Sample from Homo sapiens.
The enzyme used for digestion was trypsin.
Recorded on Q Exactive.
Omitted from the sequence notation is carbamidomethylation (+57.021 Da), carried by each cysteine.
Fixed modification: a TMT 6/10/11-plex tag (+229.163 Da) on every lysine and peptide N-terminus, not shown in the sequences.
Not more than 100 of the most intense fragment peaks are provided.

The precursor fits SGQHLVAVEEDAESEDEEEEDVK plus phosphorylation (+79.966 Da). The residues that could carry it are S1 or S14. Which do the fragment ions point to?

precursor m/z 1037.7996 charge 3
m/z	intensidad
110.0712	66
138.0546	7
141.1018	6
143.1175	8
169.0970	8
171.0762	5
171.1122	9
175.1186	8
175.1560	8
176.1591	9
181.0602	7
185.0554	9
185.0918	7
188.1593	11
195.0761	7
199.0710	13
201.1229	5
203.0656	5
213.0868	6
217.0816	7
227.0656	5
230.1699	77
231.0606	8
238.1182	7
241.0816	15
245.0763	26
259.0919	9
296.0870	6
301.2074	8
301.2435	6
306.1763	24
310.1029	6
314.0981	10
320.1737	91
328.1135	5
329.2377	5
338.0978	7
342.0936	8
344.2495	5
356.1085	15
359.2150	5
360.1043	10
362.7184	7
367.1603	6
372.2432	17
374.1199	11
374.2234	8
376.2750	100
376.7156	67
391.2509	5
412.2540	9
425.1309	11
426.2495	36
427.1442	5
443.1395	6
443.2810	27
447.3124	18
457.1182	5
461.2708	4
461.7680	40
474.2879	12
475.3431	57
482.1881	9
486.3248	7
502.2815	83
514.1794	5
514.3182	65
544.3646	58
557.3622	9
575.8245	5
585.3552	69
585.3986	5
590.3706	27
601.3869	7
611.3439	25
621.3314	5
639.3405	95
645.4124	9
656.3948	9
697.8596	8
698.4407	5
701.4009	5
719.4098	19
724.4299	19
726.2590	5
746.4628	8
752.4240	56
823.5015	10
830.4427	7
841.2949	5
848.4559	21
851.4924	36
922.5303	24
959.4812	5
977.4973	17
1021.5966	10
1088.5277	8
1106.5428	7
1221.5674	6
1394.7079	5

site: S14 | peptide: SGQHLVAVEEDAES(+79.97)EDEEEEDVK. Looking at b4++ at 320.1737, b3 at 502.2815 and b4 at 639.3405, the match is with S14, not with S1.

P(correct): 99%
Peak annotations:
110.0712 → imm(H)
143.1175 → internal VA-CO
171.1122 → internal VA
217.0816 → internal ED-CO
227.0656 → internal ED-H2O
230.1699 → tag ion
241.0816 → internal EE-H2O
245.0763 → internal ED
259.0919 → internal EE
320.1737 → b4++
356.1085 → internal EED-H2O
374.1199 → internal EED
374.2234 → b2
376.2750 → y1
376.7156 → b5++
426.2495 → b6++
461.7680 → b7++
474.2879 → a3
475.3431 → y2
502.2815 → b3
575.8245 → b9++
590.3706 → y3
611.3439 → a4
621.3314 → b4-H2O
639.3405 → b4
697.8596 → b11++
701.4009 → y4-H2O
719.4098 → y4
724.4299 → a5
752.4240 → b5
823.5015 → a6
830.4427 → y5-H2O
848.4559 → y5
851.4924 → b6
922.5303 → b7
959.4812 → y6-H2O
977.4973 → y6
1021.5966 → b8
1088.5277 → y7-H2O
1106.5428 → y7
1221.5674 → y8
1394.7079 → b11